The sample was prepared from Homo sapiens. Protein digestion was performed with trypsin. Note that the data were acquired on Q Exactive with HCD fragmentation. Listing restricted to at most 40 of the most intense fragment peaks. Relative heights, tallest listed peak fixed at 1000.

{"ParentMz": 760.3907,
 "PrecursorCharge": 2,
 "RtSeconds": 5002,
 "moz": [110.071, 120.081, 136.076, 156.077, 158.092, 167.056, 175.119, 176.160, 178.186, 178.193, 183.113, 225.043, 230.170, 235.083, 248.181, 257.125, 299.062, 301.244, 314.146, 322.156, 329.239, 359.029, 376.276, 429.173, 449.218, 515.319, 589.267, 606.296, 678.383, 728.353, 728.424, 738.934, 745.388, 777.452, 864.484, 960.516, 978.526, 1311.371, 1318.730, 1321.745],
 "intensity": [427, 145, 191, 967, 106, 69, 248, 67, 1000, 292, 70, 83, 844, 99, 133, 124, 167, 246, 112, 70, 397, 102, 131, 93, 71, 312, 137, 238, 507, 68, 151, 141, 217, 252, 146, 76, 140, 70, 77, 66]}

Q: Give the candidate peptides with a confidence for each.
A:
* [+229.1629]-VWYVSNIDGTH, probability 99%

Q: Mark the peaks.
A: H immonium at 110.071; Y immonium at 136.076; y1 at 156.077; cleaved tag at 230.170; y2 at 257.125; a1 at 301.244; y3 at 314.146; b1 at 329.239; y4 at 429.173; internal-WYV at 449.218; b2 at 515.319; b3 at 678.383; b4 at 777.452; b5 at 864.484; b6-H2O at 960.516; b6 at 978.526